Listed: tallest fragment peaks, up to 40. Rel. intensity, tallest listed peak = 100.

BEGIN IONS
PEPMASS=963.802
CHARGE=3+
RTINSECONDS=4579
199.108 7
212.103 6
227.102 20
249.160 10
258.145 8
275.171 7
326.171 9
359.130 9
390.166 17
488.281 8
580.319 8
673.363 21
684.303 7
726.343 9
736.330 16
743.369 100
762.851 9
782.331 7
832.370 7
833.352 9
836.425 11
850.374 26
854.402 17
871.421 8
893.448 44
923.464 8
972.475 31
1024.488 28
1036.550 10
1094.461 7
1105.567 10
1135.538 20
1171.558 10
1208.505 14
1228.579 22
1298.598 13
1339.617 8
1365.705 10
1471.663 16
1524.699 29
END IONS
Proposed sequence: YIFGVTQGGISLEPEYYTQPNEQQK
ID confidence: 90%
Runners-up: none close
Modified residues: none | Chemical formula: C131H193N31O43 | Explained intensity: 57% | Cleavages seen: 10 of 24 | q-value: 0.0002 | Protein match: Endopeptidase PepO (pepO, D8DW82) | Location: 166-190 | Species: Segatella baroniae
Annotation: {"743.369": "y6", "972.475": "y8", "1524.699": "y12", "227.102": "internal EP", "1135.538": "y9", "390.166": "internal PEY", "854.402": "y7-NH3", "1298.598": "y10", "1365.705": "b13", "1036.550": "b10", "249.160": "a2", "1105.567": "b11-H2O", "726.343": "y6-NH3", "762.851": "y12 2+", "580.319": "b5", "871.421": "y7", "258.145": "y2-NH3", "923.464": "b9", "275.171": "y2", "199.108": "internal EP-CO", "782.331": "internal PEYYTQ", "212.103": "internal PN"}

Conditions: The sample originates from Segatella baroniae B14. Experimental condition: strain: B14; material: cells; medium: M2-B. The peptides result from digestion with trypsin. For these measurements the instrument was Q Exactive HF and fragmentation was done by HCD.